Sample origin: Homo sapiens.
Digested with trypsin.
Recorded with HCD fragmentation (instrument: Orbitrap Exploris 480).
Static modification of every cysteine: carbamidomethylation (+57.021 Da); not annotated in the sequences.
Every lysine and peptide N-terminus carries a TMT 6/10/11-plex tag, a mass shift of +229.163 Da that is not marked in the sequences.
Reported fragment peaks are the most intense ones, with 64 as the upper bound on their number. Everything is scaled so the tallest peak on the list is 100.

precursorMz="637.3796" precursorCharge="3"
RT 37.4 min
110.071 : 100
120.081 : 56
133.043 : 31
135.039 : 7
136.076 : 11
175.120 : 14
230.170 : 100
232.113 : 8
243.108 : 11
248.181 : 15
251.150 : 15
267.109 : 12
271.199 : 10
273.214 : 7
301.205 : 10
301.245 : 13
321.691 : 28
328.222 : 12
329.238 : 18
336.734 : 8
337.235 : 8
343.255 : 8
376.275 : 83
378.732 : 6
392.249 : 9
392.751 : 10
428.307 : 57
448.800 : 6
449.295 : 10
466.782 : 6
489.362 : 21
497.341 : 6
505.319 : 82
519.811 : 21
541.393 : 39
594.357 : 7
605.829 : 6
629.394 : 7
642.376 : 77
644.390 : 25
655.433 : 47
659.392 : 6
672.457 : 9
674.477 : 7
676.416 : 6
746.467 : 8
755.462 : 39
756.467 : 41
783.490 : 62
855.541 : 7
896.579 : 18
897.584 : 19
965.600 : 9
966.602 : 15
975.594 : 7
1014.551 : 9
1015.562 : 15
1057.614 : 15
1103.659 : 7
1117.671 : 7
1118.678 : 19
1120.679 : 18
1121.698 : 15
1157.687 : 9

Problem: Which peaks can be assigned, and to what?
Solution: 110.071 [Imm-H] | 133.043 [Imm-C(cam)] | 230.170 [whole tag] | 243.108 [internal NQ] | 251.150 [internal LH] | 267.109 [internal HE] | 301.245 [a1] | 321.691 [y3²⁺] | 329.238 [b1] | 376.275 [y1] | 428.307 [b2] | 505.319 [y2] | 541.393 [b3] | 642.376 [y3] | 655.433 [b4] | 755.462 [y4] | 783.490 [b5] | 896.579 [b6] | 897.584 [b6 isotope] | 1014.551 [y6]

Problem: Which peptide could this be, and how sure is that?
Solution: VVLNQLCVLHEK
Reliability: near certain, 99%
Other contenders: none found